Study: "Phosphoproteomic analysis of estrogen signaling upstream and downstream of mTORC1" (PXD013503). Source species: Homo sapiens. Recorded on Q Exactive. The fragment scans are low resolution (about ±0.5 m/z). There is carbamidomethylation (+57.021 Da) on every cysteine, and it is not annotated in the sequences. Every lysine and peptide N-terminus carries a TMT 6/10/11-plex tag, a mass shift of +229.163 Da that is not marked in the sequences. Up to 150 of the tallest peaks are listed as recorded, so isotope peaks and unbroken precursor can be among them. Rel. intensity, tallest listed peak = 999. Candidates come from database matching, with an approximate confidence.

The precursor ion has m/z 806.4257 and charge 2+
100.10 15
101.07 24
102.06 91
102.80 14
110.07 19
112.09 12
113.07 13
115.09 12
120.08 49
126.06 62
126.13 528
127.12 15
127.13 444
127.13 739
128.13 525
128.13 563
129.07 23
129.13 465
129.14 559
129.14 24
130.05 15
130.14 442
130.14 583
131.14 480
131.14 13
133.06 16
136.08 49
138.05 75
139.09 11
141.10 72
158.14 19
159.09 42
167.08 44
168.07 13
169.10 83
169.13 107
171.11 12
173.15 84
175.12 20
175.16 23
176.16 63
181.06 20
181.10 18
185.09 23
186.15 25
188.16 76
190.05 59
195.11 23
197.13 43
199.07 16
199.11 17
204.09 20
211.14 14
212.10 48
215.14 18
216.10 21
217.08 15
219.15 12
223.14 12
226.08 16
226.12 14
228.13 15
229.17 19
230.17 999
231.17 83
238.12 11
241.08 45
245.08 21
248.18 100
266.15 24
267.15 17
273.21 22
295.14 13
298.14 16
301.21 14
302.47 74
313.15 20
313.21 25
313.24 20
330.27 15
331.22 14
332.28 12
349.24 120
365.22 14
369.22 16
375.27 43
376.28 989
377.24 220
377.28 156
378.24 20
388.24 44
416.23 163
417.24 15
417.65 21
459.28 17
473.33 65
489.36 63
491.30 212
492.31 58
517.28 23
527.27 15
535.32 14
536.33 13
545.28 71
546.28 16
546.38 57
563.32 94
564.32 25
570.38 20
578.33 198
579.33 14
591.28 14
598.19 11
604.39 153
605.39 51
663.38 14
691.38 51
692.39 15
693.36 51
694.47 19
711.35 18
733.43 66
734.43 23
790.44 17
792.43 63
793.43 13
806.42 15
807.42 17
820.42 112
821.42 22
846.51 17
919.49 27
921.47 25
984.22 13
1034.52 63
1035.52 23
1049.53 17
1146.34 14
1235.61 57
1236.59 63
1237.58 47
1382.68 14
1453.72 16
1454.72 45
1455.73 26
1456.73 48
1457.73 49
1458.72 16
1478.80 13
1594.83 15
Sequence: S[Phospho]T[Phospho]DVSKK, tentative
Ion assignments:
  376.28 y1
  377.24 y1 iso1
  578.33 b2
  820.42 y3
  733.43 y2
  792.43 b4
  1034.52 y5
  1236.59 b6
  693.36 b3
  1237.58 b6 iso1
  919.49 y4
  734.43 y2 iso1
  1035.52 y5 iso1
  821.42 y3 iso1
  579.33 b2 iso1
  793.43 b4 iso1